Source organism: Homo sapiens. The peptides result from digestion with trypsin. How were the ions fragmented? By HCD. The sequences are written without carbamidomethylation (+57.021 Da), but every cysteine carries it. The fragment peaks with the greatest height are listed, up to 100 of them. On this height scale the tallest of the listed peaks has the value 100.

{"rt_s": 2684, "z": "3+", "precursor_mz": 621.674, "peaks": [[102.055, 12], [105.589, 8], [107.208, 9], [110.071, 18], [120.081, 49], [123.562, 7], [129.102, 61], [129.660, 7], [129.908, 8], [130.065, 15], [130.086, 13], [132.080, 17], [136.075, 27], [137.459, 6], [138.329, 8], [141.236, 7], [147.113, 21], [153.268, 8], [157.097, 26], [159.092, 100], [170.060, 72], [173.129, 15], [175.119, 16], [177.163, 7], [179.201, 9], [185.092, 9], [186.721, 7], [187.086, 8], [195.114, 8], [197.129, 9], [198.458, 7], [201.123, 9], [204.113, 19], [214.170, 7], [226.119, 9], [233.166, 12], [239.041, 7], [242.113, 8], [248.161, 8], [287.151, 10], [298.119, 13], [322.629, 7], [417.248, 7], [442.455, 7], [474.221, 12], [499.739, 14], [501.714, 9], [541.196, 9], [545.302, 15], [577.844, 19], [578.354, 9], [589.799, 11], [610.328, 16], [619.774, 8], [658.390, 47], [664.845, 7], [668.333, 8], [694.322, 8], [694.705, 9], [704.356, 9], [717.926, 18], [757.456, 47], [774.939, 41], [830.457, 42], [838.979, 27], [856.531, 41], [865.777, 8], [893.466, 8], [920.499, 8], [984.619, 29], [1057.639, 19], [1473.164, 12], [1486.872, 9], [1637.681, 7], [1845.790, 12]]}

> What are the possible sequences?
1. WQNSYSIKVVLQELR [99%]

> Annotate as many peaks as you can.
imm(E) = 102.055; imm(Y) = 136.075; imm(W) = 159.092; y1 = 175.119; a2 = 287.151; b2-NH3 = 298.119; y3 = 417.248; y4 = 545.302; y5 = 658.390; y12++ = 717.926; y6 = 757.456; y13++ = 774.939; y14-NH3++ = 830.457; y14++ = 838.979; y7 = 856.531; y8 = 984.619

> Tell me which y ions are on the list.
y1, y3, y4, y5, y6, y7, y8, y12, y13 and y14.

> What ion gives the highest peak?
The peak at m/z 159.092 is imm(W): the immonium ion of tryptophan.

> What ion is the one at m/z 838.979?
m/z 838.979 is assigned as y14++, that is, the last 14 residues (QNSYSIKVVLQELR), charge 2+.